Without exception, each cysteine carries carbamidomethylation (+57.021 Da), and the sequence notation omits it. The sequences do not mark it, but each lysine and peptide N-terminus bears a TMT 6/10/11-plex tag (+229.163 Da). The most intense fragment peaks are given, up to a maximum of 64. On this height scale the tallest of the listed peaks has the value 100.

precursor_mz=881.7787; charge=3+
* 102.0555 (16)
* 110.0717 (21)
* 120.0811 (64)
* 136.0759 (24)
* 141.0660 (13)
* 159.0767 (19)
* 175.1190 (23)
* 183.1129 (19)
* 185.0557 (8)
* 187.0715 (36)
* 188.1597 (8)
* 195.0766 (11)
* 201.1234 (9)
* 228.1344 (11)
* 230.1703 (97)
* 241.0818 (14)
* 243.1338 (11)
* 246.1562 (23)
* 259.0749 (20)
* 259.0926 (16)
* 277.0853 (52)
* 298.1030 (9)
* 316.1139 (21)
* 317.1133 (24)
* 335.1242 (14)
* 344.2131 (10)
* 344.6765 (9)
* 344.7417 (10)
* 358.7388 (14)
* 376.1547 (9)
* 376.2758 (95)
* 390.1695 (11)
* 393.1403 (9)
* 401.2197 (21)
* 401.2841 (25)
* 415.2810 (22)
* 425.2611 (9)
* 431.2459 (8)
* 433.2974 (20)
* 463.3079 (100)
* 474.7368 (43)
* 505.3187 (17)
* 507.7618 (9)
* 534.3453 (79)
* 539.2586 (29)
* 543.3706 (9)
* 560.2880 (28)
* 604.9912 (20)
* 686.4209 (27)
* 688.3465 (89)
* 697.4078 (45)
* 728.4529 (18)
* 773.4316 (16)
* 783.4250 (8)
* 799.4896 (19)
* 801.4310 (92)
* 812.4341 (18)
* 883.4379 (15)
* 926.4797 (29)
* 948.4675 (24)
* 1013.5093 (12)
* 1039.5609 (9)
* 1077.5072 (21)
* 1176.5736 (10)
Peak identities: [(102.0555, "immonium E"), (136.0759, "immonium Y"), (141.0660, "internal AS-H2O"), (159.0767, "internal AS"), (187.0715, "internal GE"), (228.1344, "internal IN"), (230.1703, "intact tag"), (241.0818, "internal EE-H2O"), (243.1338, "internal EL"), (259.0749, "internal M[Oxidation]E-H2O"), (259.0926, "internal EE"), (277.0853, "internal M[Oxidation]E"), (298.1030, "internal GEE-H2O"), (316.1139, "internal GEE"), (344.2131, "b1"), (376.1547, "internal M[Oxidation]EV"), (376.2758, "y1"), (390.1695, "internal IM[Oxidation]E"), (393.1403, "internal NDY"), (431.2459, "b2"), (463.3079, "y2"), (534.3453, "y3"), (560.2880, "b3"), (688.3465, "b4"), (697.4078, "y4"), (773.4316, "a5"), (783.4250, "b5-H2O"), (801.4310, "b5"), (812.4341, "y5"), (926.4797, "y6"), (948.4675, "b6"), (1013.5093, "b7-CH4SO"), (1039.5609, "y7"), (1077.5072, "b7"), (1176.5736, "b8")]
Best match: NSEQIM[Oxidation]EVGEELINDYASK (confidence 0.99)
Mods: oxidation on M6
Elemental formula: C107[13C]8H185N25[15N]2O41S
Monoisotopic mass: 2642.3151 Da
Precursor mass error: -0.3 ppm
Intensity explained: 66%
Cleavages seen: 15 of 18
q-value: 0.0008
Species: Mus musculus
Measured neutral mass: 2642.314 Da
Order taken from the database: G9-L12

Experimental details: Taxon: Mus musculus. The sample: strain: C57BL/6 background; material: tibialis anterior muscle; health: mixed: healthy and Duchenne muscular dystrophy models; multiplexed genotypes: wild type, mdx, mdx52 (3 mice each); fraction: IEF fraction 13. The peptides come from proteins digested with trypsin. Setup: Q Exactive, HCD.